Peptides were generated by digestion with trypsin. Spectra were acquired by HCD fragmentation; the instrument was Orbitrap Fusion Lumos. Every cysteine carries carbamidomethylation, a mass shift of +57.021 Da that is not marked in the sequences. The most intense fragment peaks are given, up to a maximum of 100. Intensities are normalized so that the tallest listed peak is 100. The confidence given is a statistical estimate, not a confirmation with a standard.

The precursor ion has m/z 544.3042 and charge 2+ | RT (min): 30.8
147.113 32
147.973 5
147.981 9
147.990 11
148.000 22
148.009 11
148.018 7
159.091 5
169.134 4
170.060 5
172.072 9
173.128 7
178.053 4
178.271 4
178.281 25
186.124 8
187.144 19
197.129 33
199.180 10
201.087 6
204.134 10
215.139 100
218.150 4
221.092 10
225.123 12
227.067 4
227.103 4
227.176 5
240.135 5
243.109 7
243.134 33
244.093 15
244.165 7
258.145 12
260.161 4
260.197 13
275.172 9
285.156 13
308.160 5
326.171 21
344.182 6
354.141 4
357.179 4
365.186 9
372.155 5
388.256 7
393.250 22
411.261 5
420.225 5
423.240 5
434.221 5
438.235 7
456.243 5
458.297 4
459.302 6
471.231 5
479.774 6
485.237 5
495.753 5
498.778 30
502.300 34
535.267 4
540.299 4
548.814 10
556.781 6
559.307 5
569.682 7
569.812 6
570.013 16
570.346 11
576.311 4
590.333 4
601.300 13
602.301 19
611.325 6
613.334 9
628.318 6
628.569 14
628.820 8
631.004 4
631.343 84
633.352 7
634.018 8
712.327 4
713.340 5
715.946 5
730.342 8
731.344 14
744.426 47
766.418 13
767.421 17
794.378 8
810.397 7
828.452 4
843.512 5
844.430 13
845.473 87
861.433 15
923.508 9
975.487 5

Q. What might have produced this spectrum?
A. ELTLENQIK (confident)

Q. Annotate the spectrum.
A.
| m/z | ion |
|---|---|
| 215.14 | a_2 |
| 845.47 | y_7 |
| 631.34 | y_5 |
| 744.43 | y_6 |
| 502.30 | y_4 |
| 243.13 | b_2 |
| 147.11 | y_1 |
| 326.17 | b_3-H2O |
| 244.09 | internal EN |
| 260.20 | y_2 |
| 225.12 | b_2-H2O |
| 613.33 | y_5-H2O |
| 388.26 | y_3 |
| 810.40 | b_7-H2O |
| 243.11 | internal NQ |
| 344.18 | b_3 |
| 485.24 | internal LENQ |
| 372.16 | internal ENQ |
| 423.24 | y_7^2 |
| 354.14 | internal ENQ-H2O |
| 357.18 | internal LEN |
| 828.45 | y_7-NH3 |

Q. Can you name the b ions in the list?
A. b2 and b3.

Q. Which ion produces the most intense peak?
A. The peak at m/z 215.139 is assigned to a_2, which represents the first 2 residues (EL), charge 1+, minus CO.

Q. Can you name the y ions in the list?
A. y1, y2, y3, y4, y5, y6 and y7.